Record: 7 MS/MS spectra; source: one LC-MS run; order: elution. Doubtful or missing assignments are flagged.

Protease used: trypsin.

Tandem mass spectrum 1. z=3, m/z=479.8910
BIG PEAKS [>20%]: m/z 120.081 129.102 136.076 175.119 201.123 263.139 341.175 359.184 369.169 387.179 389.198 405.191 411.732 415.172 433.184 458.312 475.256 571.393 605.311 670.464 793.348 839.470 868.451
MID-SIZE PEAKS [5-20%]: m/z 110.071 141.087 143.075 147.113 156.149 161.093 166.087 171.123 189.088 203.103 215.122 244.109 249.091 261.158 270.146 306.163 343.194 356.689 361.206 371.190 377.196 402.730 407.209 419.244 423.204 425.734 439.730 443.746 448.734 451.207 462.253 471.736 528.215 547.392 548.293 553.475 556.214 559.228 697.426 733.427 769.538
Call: M(ox)TSGYYLGEIMR isolated at M+1 (confidence 95%)
Assigned peaks: 136.076: immonium Y, 175.119: y1, 249.091: b2, 306.163: y2, 419.244: y3, 528.215: a5, 548.293: y4, 556.214: b5, 605.311: y5

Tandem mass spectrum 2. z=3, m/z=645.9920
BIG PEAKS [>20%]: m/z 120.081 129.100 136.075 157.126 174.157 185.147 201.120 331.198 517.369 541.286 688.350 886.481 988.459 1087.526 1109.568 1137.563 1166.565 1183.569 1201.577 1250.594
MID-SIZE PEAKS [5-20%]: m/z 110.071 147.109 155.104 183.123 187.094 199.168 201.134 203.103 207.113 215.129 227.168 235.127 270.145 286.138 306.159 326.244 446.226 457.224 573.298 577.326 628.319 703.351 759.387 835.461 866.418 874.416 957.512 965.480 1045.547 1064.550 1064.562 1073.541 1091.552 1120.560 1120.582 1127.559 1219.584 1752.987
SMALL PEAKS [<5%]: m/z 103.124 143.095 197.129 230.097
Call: LSSLADVYVNDAFGTAHR (confidence 90%)
Assigned peaks: 110.071: immonium H, 120.081: immonium F, 136.075: immonium Y, 201.120: b2, 270.145: b3-H2O, 286.138: int ADV, 541.286: y5, 688.350: y6, 759.387: y7, 874.416: y8, 988.459: y9, 1087.526: y10, 1250.594: y11

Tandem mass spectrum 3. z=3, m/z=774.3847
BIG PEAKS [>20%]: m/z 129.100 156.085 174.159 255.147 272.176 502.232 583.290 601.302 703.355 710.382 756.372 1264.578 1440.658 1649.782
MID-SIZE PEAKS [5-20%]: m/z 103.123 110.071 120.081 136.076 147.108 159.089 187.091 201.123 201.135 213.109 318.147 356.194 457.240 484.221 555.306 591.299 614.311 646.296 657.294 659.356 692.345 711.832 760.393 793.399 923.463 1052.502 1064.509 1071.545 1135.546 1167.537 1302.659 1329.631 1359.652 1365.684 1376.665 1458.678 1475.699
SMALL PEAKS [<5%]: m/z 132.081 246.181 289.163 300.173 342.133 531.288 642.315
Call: LGQVTDISQLPDEYTQLENR isolated at M+2 (confidence 55%); alternatively LGQVTDISQ(deam)LPDEYTQLENR isolated at M+1 (confidence 30%); alternatively other (confidence 15%)
Assigned peaks (first sequence): 136.076: immonium Y, 289.163: y2, 531.288: y4, 614.311: b6, 642.315: y5-NH3, 659.356: y5, 710.382: b7-NH3, 760.393: y6, 923.463: y7, 1052.502: y8, 1167.537: y9, 1264.578: y10, 1359.652: y11-H2O

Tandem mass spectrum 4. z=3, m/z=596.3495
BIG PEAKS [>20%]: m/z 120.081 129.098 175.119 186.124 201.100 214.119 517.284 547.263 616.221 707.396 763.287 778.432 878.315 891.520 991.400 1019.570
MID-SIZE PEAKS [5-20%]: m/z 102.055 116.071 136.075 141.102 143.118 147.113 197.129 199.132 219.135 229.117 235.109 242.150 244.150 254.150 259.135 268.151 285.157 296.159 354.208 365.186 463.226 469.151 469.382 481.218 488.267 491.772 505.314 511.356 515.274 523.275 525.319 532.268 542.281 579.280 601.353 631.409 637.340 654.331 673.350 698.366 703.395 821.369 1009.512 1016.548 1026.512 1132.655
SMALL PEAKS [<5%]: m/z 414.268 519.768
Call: NVASLGLLQLAPGAHLGR (confidence 90%)
Assigned peaks: 175.119: y1, 186.124: a2, 214.119: b2, 285.157: b3, 707.396: y7, 778.432: y8, 891.520: y9, 1019.570: y10, 1132.655: y11

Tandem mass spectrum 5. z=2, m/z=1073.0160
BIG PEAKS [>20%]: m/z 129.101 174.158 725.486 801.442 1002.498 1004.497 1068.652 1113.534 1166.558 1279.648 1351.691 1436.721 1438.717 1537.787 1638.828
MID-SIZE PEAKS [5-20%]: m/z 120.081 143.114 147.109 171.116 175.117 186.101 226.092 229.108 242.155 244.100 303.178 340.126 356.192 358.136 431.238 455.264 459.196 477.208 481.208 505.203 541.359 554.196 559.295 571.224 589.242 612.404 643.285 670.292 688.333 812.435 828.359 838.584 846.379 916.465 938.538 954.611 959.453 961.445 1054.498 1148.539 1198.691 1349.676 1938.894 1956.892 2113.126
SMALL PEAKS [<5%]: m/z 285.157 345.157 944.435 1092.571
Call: ENNFTVSAIYSDLQQQER isolated at M+3 (confidence 70%); alternatively other (confidence 30%)
Assigned peaks: 120.081: immonium F, 175.117: y1, 340.126: b3-H2O, 358.136: b3, 477.208: a4, 505.203: b4, 688.333: y5, 846.379: b8-NH3, 916.465: y7, 959.453: b9-NH3, 1148.539: y9-H2O, 1166.558: y9, 1279.648: y10

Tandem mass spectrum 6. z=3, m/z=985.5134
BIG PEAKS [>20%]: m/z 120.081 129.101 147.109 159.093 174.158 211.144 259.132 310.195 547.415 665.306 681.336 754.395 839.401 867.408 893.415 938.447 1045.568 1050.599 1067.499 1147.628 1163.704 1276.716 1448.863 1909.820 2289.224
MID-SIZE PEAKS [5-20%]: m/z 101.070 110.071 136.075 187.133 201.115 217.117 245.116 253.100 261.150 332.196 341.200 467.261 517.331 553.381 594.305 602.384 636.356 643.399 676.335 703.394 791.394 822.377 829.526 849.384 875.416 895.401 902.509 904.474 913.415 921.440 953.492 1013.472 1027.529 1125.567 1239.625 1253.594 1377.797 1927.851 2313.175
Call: LAFWM(ox)PTANDENVATIIPLHSNLELK isolated at M+1 (confidence 55%); alternatively LAFW(ox)MPTANDENVATIIPLHSNLELK isolated at M+1 (confidence 5%); alternatively other (confidence 40%)
Assigned peaks (first sequence): 110.071: immonium H, 120.081: immonium F, 129.101: y1-H2O, 159.093: immonium W, 332.196: b3, 665.306: b5, 703.394: y6, 1050.599: y9, 1377.797: y12, 1448.863: y13, 2289.224: y21

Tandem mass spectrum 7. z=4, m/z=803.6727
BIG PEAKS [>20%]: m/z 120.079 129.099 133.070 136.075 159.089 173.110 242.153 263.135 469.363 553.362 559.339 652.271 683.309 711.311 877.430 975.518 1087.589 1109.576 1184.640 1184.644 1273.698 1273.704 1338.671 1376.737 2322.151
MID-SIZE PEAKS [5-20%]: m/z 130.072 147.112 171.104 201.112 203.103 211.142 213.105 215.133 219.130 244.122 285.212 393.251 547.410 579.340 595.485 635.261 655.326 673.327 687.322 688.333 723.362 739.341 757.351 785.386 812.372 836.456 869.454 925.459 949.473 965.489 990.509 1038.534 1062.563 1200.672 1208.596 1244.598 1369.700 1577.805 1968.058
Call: LPLVGGHEGAGVVVAKGENVTNFEIGDYAGIK isolated at M+1 (confidence 30%); alternatively LPLVGGHEGAGVVVAKGEN(deam)VTNFEIGDYAGIK (confidence 20%); alternatively LPLVGGHEGAGVVVAKGENVTN(deam)FEIGDYAGIK (confidence 10%); alternatively other (confidence 40%)
Assigned peaks (first sequence): 120.079: immonium F, 136.075: immonium Y, 147.112: y1, 211.142: b2, 655.326: y12-H2O 2+, 723.362: y7, 836.456: y8, 965.489: y9, 1062.563: y20 2+, 1087.589: b12, 1208.596: y11-H2O, 1968.058: b21-NH3